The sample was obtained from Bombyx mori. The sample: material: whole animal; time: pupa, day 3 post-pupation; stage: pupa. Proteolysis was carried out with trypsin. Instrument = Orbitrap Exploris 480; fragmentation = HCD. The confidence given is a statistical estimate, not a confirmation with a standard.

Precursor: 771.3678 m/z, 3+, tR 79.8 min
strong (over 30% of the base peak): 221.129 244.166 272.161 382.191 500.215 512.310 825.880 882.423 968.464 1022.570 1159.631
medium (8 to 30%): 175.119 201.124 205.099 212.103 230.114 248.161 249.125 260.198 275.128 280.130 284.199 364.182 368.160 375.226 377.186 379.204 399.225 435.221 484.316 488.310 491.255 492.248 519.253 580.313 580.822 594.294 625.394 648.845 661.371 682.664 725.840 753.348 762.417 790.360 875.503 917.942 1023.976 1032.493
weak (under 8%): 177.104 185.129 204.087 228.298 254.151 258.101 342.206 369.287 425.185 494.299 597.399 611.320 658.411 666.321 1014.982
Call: TFQTAIAEMPRDEVETNMTK
Confidence: firm
Monoisotopic mass: 2311.0824 Da; Error: -0.4 ppm; Share of listed intensity explained: 28%; Bonds covered: 10 of 19; Observed mass: 2311.082 Da
Assignments: 221.129 is a2 | 248.161 is y2 | 249.125 is b2 | 377.186 is b3 | 379.204 is y3 | 594.294 is y5 | 725.840 is y12²⁺ | 790.360 is y13²⁺ | 825.880 is y14²⁺ | 882.423 is y15²⁺ | 917.942 is y16²⁺ | 968.464 is y17²⁺ | 1023.976 is b18-H2O²⁺ | 1032.493 is y18²⁺